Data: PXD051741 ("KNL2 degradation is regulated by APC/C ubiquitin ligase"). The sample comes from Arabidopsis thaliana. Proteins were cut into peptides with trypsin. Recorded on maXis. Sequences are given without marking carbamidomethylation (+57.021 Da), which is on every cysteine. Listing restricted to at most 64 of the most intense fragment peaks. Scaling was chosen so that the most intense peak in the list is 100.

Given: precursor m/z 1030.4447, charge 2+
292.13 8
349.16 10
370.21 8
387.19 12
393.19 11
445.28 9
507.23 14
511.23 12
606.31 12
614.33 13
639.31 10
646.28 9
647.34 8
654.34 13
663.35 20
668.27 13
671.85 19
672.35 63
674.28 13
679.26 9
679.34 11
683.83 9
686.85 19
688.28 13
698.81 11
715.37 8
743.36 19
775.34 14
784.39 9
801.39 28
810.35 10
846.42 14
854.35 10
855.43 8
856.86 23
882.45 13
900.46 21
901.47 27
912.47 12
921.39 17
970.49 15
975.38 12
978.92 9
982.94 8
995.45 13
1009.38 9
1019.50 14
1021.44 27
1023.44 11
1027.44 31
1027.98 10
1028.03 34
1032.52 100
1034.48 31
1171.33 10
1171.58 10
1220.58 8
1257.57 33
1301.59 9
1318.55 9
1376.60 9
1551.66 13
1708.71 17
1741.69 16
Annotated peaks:
m/z 393.19: y3
m/z 507.23: y4
m/z 606.31: y5
m/z 674.28: b5
m/z 743.36: y6
m/z 775.34: y13 2+
m/z 856.86: y14 2+
m/z 921.39: y15 2+
m/z 970.49: y8
m/z 975.38: b8
m/z 1021.44: p-H2O 2+
m/z 1257.57: y11
Peptide: AFEYYEGDDNLHVNSMR
Posterior probability: 99%
Not ruled out: nothing close
Precursor mass error: +0.3 ppm; Cleavages seen: 11 of 16; Precursor neutral mass: 2058.875 Da